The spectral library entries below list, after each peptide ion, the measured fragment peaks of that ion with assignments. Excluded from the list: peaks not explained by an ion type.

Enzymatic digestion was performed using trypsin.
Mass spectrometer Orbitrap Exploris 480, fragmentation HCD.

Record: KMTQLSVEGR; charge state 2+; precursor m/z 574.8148
101.1079 ... 6% <a1>
112.0877 ... 7% <imm(R-NH3)>
157.1094 ... 4% <y1-H2O>
158.0932 ... 27% <y1-NH3>
175.1199 ... 93% <y1>
230.1149 ... 6% <int TQ>
232.1417 ... 20% <y2>
243.1176 ... 7% <b2-NH3>
343.1972 ... 5% <int TQL>
361.1882 ... 8% <b3>
460.2506 ... 5% <y4>
472.2239 ... 4% <b4-NH3>
547.2867 ... 39% <y5>
565.8084 ... 19% <precursor-H2O^2>
566.3008 ... 21% <precursor-NH3^2>
602.3345 ... 4% <b5>
660.3704 ... 37% <y6>
771.4026 ... 6% <b7-NH3>
788.4286 ... 28% <b7>
871.4698 ... 8% <y8-H2O>
889.4790 ... 100% <y8>
1002.4992 ... 5% <y9-H2O>
1020.5178 ... 57% <y9>
Estimated confidence: 0.99

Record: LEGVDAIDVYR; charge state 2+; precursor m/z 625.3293
102.0559 ... 9% <imm(E)>
129.1026 ... 34% <int GV-CO>
136.0768 ... 16% <imm(Y)>
157.0992 ... 5% <int GV>
175.1207 ... 16% <y1>
187.0728 ... 5% <int EG>
215.1402 ... 51% <a2>
243.1352 ... 42% <b2>
272.1269 ... 6% <int GVD>
300.1580 ... 31% <b3>
338.1867 ... 6% <y2>
437.2554 ... 8% <y3>
552.2809 ... 24% <y4>
665.3646 ... 19% <y5>
736.4037 ... 34% <y6>
851.4316 ... 85% <y7>
950.4955 ... 13% <y8>
1007.5175 ... 100% <y9>
1136.5771 ... 12% <y10>
Estimated confidence: 0.99